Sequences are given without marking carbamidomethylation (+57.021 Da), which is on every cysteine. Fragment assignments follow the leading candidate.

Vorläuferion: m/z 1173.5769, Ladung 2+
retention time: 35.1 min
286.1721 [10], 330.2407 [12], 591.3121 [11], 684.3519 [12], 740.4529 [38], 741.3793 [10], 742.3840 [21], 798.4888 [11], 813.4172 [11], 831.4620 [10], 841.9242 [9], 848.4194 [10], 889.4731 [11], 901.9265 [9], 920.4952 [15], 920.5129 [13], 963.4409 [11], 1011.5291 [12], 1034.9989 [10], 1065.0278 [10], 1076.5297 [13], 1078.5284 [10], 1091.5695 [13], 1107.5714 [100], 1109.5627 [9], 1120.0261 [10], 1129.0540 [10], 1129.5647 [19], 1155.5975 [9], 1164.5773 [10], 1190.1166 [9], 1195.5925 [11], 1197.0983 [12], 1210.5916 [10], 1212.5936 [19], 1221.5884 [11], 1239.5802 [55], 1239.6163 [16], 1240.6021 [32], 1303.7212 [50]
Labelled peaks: 684.3519 y7 | 741.3793 y8 +G | 1107.5714 y12 | 591.3121 b5 | 848.4194 b7 +QE | 963.4409 b8 +D | 1076.5297 b9 +L | 1239.5802 b10 +Y | 1078.5284 b20(2+) | 1129.0540 b21(2+) +T | 286.1721 y3-18 | 1221.5884 b10-18 | 1164.5773 precursor-18(2+) | 1129.5647 b21(2+)+i
Best candidate: KSDLFQEDLYPPTAGPDPALTA
ID confidence: 0.90
Other candidates: none close
Chemical formula: C106H160N24O36
Calculated mass: 2345.1427 Da
Precursor mass error: -1.5 ppm
Explained intensity: 43%
Species: Mus musculus
Measured neutral mass: 2345.139 Da
Cleavage: one end was not made by the enzyme

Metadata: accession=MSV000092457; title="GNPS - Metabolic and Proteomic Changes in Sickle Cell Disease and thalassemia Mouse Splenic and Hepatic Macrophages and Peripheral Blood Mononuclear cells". Organism of origin: Mus musculus. The sample: material: spleen macrophages; health: beta-thalassemia; genotype: Hbbth3/+ (heterozygous beta1/beta2 globin deletion). The peptides come from proteins digested with trypsin. Acquisition was done on timsTOF Pro 2.